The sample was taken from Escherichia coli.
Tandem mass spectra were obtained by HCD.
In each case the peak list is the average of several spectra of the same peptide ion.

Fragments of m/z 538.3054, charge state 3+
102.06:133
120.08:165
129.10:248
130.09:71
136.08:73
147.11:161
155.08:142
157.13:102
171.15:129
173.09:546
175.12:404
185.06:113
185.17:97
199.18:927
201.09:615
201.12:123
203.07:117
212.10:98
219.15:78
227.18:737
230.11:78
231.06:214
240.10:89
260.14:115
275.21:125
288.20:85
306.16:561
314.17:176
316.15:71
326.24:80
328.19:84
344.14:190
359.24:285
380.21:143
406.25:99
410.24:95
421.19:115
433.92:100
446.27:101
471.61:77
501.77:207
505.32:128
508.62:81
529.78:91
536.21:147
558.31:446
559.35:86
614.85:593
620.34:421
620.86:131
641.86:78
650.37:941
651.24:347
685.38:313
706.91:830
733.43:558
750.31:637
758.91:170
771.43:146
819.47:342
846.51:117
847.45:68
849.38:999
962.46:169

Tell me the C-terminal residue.
Arginine (R).

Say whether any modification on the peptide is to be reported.
Negative.

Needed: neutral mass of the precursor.
1611.894 Da, obtained as 3 × (m/z − 1.00728).

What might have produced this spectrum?
- AELALLKDREDLAR: 99%

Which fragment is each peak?
Imm-E 102.06
a2 173.09
y1 175.12
b2 201.09
b3 314.17
y3 359.24
y6++ 380.21
y11+++ 433.92
y12+++ 471.61
y8++ 501.77
y9++ 558.31
y10++ 614.85
y11-NH3++ 641.86
y11++ 650.37
y12++ 706.91
y13++ 771.43